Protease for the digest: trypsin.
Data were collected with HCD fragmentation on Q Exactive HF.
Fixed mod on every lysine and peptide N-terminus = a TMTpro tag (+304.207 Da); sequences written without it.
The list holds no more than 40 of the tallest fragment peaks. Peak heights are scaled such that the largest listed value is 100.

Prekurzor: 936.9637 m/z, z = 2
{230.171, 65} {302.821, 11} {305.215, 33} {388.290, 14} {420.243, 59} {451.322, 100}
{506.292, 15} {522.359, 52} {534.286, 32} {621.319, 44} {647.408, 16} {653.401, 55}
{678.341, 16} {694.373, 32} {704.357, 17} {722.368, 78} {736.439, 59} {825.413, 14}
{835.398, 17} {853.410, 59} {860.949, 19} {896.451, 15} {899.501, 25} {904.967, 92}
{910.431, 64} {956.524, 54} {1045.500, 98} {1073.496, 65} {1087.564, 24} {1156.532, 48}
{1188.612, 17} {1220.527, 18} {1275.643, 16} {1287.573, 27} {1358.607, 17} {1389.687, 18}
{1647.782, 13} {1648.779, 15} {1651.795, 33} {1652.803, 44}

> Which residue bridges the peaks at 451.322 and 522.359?
Gap 71.037: alanine (A), residue mass 71.037.

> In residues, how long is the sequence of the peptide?
It has 11 residues.

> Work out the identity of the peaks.
451.322 y1 | 522.359 y2 | 653.401 y3 | 420.243 b1 | 534.286 b2 | 621.319 b3 | 722.368 b4 | 853.410 b5 | 910.431 b6 | 1073.496 b7 | 1220.527 b8 | 736.439 y4-64 | 899.501 y5-64 | 956.524 y6-64 | 1087.564 y7-64 | 1188.612 y8-64 | 1275.643 y9-64 | 1389.687 y10-64 | 704.357 b4-18 | 835.398 b5-18 | 1156.532 b8-64 | 1287.573 b9-64 | 1358.607 b10-64 | 506.292 a2 | 694.373 a4 | 825.413 a5 | 1045.500 a7 | 904.967 p-64(2+) | 305.215 whole tag

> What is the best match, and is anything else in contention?
DNSTMGYM[+15.9949]MAK
Estimated confidence: 99%

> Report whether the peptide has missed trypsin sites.
No, none.